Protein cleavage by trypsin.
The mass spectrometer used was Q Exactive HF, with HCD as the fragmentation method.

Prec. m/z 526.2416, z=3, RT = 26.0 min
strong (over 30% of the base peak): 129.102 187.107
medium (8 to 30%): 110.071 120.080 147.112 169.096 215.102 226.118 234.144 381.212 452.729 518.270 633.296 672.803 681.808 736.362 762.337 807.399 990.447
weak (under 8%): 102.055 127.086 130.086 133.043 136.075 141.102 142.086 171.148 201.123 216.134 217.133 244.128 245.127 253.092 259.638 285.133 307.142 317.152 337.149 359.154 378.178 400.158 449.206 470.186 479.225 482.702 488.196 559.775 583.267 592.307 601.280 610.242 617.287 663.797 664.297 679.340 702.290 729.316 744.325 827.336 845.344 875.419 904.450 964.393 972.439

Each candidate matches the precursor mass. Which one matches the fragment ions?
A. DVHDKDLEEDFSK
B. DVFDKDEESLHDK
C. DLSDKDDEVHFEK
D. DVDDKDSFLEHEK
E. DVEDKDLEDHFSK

DVEDKDLEDHFSK, option E. The b and y ion matches total 5 for A, 4 for B, 1 for C, 3 for D and 15 for E.

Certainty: near certain
Assigned peaks: a2 = 187.107, y1-H2O = 129.102, imm F = 120.080, y11-H2O^2 = 672.803, imm H = 110.071, b2 = 215.102, y2 = 234.144, y1 = 147.112, y8 = 990.447, y5 = 633.296, y3 = 381.212, y4 = 518.270, y11^2 = 681.808, y6 = 762.337, y7 = 875.419, y10^2 = 617.287, y9^2 = 559.775, imm E = 102.055, y1-NH3 = 130.086, b6 = 702.290, internal DK = 244.128, b5-H2O^2 = 285.133, y2-H2O = 216.134, internal EDKD = 488.196, y4^2 = 259.638, internal DHF = 400.158, internal DH = 253.092, y8-H2O = 972.439, internal DKD = 359.154, y5^2 = 317.152, y6-H2O = 744.325